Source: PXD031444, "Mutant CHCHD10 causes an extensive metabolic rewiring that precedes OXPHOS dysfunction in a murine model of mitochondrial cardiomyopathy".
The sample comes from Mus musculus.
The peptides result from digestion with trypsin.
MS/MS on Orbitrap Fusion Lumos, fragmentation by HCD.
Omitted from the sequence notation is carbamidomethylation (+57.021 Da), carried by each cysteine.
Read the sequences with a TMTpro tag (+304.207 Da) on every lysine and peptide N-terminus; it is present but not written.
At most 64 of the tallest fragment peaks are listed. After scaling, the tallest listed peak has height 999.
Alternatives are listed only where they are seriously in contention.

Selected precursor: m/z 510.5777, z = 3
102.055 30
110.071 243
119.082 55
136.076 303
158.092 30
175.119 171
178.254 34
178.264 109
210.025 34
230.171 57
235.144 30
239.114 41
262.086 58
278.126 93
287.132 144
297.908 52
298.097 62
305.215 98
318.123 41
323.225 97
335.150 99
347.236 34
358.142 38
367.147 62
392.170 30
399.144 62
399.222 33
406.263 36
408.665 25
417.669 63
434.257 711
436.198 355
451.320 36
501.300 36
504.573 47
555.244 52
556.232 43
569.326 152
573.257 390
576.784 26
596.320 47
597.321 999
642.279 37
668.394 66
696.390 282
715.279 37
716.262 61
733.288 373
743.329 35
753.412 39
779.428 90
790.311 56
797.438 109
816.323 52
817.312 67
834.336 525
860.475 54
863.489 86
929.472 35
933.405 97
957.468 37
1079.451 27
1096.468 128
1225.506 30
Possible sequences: {"EYVTCHTCR": "very strong, 99%"}
Chemical formula: C57[13C]7H101N17[15N]2O20S2
Theoretical neutral mass: 1528.7087 Da
Precursor error: +1.7 ppm
From protein: Eukaryotic translation initiation factor 2 subunit 2 (Eif2s2, Q99L45)
Location: 275-283
Neutral mass: 1528.711 Da
Order not shown by the fragments: none
Matched peaks:
102.055	imm(E)
110.071	imm(H)
136.076	imm(Y)
158.092	y(1)-NH3
175.119	y(1)
239.114	int(HT)
262.086	int(TC)
278.126	y(4)-H2O(2+)
287.132	y(4)(2+)
298.097	int(CH)
305.215	intact tag
318.123	y(2)-NH3
335.150	y(2)
358.142	y(5)-H2O(2+)
367.147	y(5)(2+)
399.144	int(TCH)
406.263	a(1)
408.665	y(6)-H2O(2+)
417.669	y(6)(2+)
434.257	b(1)
436.198	y(3)
504.573	prec-H2O(3+)
555.244	y(4)-H2O
556.232	y(4)-NH3
569.326	a(2)
573.257	y(4)
597.321	b(2)
668.394	a(3)
696.390	b(3)
715.279	y(5)-H2O
716.262	y(5)-NH3
733.288	y(5)
779.428	b(4)-H2O
797.438	b(4)
816.323	y(6)-H2O
817.312	y(6)-NH3
834.336	y(6)
929.472	a(5)
933.405	y(7)
957.468	b(5)
1079.451	y(8)-NH3
1096.468	y(8)